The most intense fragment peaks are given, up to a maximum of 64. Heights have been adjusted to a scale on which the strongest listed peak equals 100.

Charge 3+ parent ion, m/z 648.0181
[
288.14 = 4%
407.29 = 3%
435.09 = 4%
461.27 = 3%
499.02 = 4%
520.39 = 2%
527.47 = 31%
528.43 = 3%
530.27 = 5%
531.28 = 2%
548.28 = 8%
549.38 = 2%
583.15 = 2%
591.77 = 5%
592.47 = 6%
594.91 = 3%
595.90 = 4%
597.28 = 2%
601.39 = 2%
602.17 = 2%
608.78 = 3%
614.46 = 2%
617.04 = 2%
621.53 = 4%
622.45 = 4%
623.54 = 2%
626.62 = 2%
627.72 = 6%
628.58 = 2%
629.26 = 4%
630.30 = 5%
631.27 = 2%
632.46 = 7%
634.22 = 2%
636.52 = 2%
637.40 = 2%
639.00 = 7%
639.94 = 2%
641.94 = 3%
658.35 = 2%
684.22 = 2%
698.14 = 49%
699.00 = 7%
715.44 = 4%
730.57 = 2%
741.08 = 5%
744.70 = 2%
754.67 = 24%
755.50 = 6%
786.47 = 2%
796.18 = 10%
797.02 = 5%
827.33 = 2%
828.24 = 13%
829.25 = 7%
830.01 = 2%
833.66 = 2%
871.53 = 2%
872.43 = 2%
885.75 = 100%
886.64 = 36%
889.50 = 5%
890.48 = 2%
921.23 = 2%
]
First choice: TADFIVIEGPLAGGHLGFK, probability 99%
PTMs: none; Calculated monoisotopic mass: 1941.0360 Da; Precursor mass error: -1.8 ppm; Observed mass: 1941.032 Da; Residues the ladder does not order: V6-E8, P10-A12, H15-L16, G17-K19
Fragment matches:
288.14 b(3)
435.09 b(4)
499.02 y(10)^2
527.47 y(11)^2
530.27 b(5)-H2O
531.28 b(5)-H2O isotope
548.28 b(5)
549.38 b(5) isotope
601.39 y(5)
698.14 y(14)^2
715.44 y(7)
754.67 y(15)^2
796.18 b(16)^2
828.24 y(16)^2
885.75 y(17)^2
889.50 b(8)
890.48 b(8) isotope
921.23 y(18)^2

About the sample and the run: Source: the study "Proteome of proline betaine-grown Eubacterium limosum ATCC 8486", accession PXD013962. Taxonomy: Eubacterium limosum. Conditions of this sample: strain: ATCC 8486; material: cells; medium: defined medium with 50 mM proline betaine; treatment: growth substrate proline betaine. Cleavage enzyme: trypsin. Measurements were performed with Orbitrap Fusion as the instrument. Fragment tolerance: 0.5 m/z.